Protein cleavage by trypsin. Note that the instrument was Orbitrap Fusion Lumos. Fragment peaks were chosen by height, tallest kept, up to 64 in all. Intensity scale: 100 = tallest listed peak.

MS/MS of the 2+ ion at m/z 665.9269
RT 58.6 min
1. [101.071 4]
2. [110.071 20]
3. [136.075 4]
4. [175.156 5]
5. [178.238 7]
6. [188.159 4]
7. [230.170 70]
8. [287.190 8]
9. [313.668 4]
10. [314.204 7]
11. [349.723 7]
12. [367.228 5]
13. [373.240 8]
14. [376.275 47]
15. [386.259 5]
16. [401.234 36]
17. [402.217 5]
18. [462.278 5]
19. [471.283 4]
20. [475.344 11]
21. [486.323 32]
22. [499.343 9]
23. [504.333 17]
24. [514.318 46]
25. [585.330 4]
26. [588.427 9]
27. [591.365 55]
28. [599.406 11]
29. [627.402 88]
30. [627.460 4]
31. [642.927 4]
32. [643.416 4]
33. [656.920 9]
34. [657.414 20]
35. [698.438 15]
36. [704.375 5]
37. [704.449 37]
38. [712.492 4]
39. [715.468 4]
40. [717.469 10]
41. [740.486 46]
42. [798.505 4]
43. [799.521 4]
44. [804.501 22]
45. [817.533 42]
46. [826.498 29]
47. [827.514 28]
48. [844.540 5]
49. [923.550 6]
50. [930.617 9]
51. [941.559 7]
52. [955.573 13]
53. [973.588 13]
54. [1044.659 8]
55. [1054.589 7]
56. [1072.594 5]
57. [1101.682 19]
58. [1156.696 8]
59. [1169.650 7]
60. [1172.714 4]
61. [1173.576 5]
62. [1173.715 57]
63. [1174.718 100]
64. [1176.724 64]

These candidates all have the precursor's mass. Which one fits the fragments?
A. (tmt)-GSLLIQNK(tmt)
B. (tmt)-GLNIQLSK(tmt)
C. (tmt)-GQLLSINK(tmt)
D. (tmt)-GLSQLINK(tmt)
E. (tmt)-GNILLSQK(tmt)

Option E. The counts of b and y ions that match are 5 for A, 8 for B, 4 for C, 5 for D and 14 for E.

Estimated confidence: 99%
Ions assigned:
| m/z | ion |
|---|---|
| 627.402 | b4 |
| 230.170 | tag ion |
| 591.365 | y3 |
| 376.275 | y1 |
| 740.486 | b5 |
| 514.318 | b3 |
| 817.533 | y5 |
| 704.449 | y4 |
| 401.234 | b2 |
| 486.323 | a3 |
| 827.514 | b6 |
| 657.414 | precursor-NH3++ |
| 504.333 | y2 |
| 955.573 | b7 |
| 599.406 | a4 |
| 930.617 | y6 |
| 656.920 | precursor-H2O++ |
| 373.240 | a2 |
| 1044.659 | y7 |
| 287.190 | b1 |
| 314.204 | LLS internal |
| 799.521 | y5-H2O |
| 712.492 | a5 |
| 101.071 | immonium Q |
Another precursor seems to contribute: (tmt)-VGLQAQPMHSELVK(tmt) (3+, m/z 665.72): b2 386.259, y2 475.344, b3 499.343, y3 588.427, b5 698.438, y4 717.469, y5 804.501, b6 826.498, b7 923.550, y6 941.559, b8 1054.589, y7 1072.594, y8 1169.650